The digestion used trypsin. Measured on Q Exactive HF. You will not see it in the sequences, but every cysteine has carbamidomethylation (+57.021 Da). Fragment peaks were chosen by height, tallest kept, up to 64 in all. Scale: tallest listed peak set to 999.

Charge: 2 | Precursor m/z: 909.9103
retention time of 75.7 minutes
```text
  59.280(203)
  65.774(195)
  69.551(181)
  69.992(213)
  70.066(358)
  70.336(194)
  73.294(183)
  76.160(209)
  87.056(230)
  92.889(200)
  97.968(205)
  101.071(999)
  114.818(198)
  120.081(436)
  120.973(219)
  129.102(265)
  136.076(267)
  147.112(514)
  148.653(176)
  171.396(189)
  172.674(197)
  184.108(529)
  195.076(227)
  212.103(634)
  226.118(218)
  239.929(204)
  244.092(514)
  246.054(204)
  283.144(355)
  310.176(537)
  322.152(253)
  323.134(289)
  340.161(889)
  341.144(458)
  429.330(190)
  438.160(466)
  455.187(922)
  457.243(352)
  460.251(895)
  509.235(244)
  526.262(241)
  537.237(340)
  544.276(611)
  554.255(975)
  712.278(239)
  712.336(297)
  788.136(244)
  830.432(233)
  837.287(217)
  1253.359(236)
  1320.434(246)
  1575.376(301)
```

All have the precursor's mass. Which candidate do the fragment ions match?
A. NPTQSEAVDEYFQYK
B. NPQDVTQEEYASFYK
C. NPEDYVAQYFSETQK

Option B. A count of matched b and y ions gives 3 for A, 8 for B and 3 for C.

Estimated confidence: very strong, 99%
Peak annotations: 101.071: immonium Q, 554.255: b5, 455.187: b4, 340.161: b3, 212.103: b2, 544.276: y4, 310.176: y2, 184.108: a2, 244.092: int QD, 147.112: y1, 438.160: b4-NH3, 341.144: int PQD, 120.081: immonium F, 70.066: immonium P, 457.243: y3, 323.134: b3-NH3, 136.076: immonium Y, 129.102: y1-H2O, 322.152: b3-H2O, 526.262: y4-H2O, 87.056: a1, 195.076: b2-NH3, 226.118: int PQ